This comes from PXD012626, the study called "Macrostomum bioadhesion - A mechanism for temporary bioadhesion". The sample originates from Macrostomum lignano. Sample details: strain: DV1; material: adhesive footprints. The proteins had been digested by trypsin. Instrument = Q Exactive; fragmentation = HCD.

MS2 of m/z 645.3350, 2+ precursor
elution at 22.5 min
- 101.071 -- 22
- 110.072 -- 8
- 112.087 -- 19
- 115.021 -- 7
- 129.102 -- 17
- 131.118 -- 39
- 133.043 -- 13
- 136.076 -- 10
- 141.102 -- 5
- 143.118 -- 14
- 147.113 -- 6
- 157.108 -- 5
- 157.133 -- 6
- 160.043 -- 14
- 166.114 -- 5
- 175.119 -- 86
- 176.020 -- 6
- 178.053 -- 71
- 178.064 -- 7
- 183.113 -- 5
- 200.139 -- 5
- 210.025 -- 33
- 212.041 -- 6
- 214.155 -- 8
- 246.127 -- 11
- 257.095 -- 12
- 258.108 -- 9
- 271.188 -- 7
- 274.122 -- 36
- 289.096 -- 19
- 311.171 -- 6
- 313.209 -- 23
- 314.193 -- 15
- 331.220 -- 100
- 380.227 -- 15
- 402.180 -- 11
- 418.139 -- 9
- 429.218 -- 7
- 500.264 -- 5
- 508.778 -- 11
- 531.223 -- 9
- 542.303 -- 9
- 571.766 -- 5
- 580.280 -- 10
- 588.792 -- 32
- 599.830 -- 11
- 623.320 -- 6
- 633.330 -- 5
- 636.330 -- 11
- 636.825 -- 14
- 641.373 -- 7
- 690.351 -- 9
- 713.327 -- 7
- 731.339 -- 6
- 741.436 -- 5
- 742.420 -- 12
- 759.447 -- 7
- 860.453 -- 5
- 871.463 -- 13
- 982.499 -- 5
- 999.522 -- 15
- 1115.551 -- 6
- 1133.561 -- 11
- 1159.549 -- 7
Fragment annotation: 101.07 (imm. Q), 112.09 (imm. R-17), 133.04 (imm. C(cam)), 157.11 (y1-18), 175.12 (y1), 246.13 (a2), 258.11 (internal-QE), 274.12 (b2), 289.10 (internal-C[+57.0215]Q), 313.21 (y2-18), 314.19 (y2-17), 331.22 (y2), 380.23 (y6^2), 402.18 (b3), 418.14 (internal-C[+57.0215]QE), 429.22 (y3-17), 500.26 (y8-17^2), 508.78 (y8^2), 531.22 (b4), 542.30 (y4-17), 580.28 (y9-17^2), 588.79 (y9^2), 636.33 (prec-18^2), 636.83 (prec-17^2), 641.37 (y5-17), 713.33 (b6-18), 731.34 (b6), 741.44 (y6-18), 742.42 (y6-17), 759.45 (y6), 871.46 (y7-17), 999.52 (y8-17), 1115.55 (b9), 1159.55 (y9-17)
Likeliest peptide: IC[+57.0215]QETVIDRR, probability 0.99
Elemental formula: C52H92N18O18S | Monoisotopic mass: 1288.6558 Da | Precursor mass error: -0.2 ppm | Share of listed intensity explained: 62% | Backbone bonds with an ion: 7 of 9 | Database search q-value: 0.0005 | Neutral mass: 1288.655 Da | Residues whose order the peaks leave open: T5-V6, I7-D8